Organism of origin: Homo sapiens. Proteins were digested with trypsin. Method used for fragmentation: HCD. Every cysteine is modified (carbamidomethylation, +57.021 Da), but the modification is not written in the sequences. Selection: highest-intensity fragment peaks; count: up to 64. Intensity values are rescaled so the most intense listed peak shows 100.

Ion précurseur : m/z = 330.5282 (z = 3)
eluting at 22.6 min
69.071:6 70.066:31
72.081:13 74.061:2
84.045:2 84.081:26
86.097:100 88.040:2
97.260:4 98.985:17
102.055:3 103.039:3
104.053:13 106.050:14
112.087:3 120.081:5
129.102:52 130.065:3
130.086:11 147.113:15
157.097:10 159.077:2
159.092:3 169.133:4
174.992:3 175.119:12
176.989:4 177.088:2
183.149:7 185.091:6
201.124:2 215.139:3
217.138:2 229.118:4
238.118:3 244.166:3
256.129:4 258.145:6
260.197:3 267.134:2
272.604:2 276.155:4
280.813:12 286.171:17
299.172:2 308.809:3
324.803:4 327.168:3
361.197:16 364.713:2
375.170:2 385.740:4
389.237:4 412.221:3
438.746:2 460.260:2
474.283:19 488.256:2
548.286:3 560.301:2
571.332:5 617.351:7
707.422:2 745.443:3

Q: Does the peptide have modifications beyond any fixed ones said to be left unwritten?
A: No modification to report.

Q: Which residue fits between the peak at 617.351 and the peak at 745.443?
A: For a gap of 128.092, the match is lysine (K), with residue mass 128.095.

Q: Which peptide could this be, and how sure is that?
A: IMKDILEK, probability 0.90

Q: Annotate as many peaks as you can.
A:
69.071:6[none] 70.066:31[none]
72.081:13[none] 74.061:2[y1++]
84.045:2[imm E-H2O] 84.081:26[imm K-NH3]
86.097:100[imm L/I] 88.040:2[imm D]
97.260:4[none] 98.985:17[none]
102.055:3[imm E] 103.039:3[none]
104.053:13[imm M] 106.050:14[none]
112.087:3[none] 120.081:5[none]
129.102:52[y1-H2O] 130.065:3[y2-NH3++]
130.086:11[y1-NH3] 147.113:15[y1]
157.097:10[none] 159.077:2[none]
159.092:3[none] 169.133:4[none]
174.992:3[none] 175.119:12[none]
176.989:4[none] 177.088:2[none]
183.149:7[none] 185.091:6[none]
201.124:2[none] 215.139:3[none]
217.138:2[a2] 229.118:4[none]
238.118:3[none] 244.166:3[none]
256.129:4[none] 258.145:6[y2-H2O]
260.197:3[none] 267.134:2[none]
272.604:2[none] 276.155:4[y2]
280.813:12[none] 286.171:17[none]
299.172:2[none] 308.809:3[none]
324.803:4[none] 327.168:3[none]
361.197:16[none] 364.713:2[y6-NH3++]
375.170:2[internal MKD] 385.740:4[none]
389.237:4[y3] 412.221:3[none]
438.746:2[y7++] 460.260:2[a4]
474.283:19[none] 488.256:2[b4]
548.286:3[none] 560.301:2[none]
571.332:5[none] 617.351:7[y5]
707.422:2[none] 745.443:3[y6]